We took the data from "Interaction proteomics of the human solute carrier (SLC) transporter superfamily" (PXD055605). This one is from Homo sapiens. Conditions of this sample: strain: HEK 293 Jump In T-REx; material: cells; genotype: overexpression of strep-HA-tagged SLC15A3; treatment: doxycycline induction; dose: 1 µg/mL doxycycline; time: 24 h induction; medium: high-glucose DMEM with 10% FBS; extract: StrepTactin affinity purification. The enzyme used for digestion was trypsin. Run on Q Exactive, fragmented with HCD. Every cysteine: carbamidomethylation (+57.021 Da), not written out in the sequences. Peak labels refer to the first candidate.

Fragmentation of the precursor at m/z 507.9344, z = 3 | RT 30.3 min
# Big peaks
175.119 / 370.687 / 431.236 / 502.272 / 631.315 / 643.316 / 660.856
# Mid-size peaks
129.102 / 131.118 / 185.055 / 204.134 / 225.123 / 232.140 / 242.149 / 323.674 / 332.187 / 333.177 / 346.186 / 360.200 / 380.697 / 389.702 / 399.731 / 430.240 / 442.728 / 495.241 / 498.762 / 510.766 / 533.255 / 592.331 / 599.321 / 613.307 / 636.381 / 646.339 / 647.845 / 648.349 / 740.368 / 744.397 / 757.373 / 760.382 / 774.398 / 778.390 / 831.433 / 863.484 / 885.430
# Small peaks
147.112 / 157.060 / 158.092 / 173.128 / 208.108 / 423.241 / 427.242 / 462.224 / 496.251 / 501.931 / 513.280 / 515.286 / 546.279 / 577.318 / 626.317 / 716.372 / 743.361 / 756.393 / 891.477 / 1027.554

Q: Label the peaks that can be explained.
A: {"158.09": "y1-17", "175.12": "y1", "185.06": "b2-17", "232.14": "y2", "346.19": "b6^2+", "360.20": "y3", "380.70": "b7-18^2+", "389.70": "b7^2+", "431.24": "y4", "495.24": "b4", "501.93": "precursor-18^3+", "502.27": "y5", "510.77": "b9^2+", "546.28": "b10^2+", "592.33": "y11^2+", "613.31": "y6-18", "631.32": "y6", "660.86": "y12^2+", "744.40": "y7", "760.38": "b7-18", "778.39": "b7", "831.43": "y8", "863.48": "a8", "891.48": "b8", "1027.55": "y10"}

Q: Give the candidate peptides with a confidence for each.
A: SNHRPVSLEAAQGR (prob. 99%)

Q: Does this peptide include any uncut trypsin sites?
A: Zero missed sites.

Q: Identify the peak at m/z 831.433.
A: m/z 831.433 is identified as y8, representing the last 8 residues (SLEAAQGR), charge 1+.

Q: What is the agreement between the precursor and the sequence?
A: Error +0.4 ppm vs. calculated m/z 507.9342.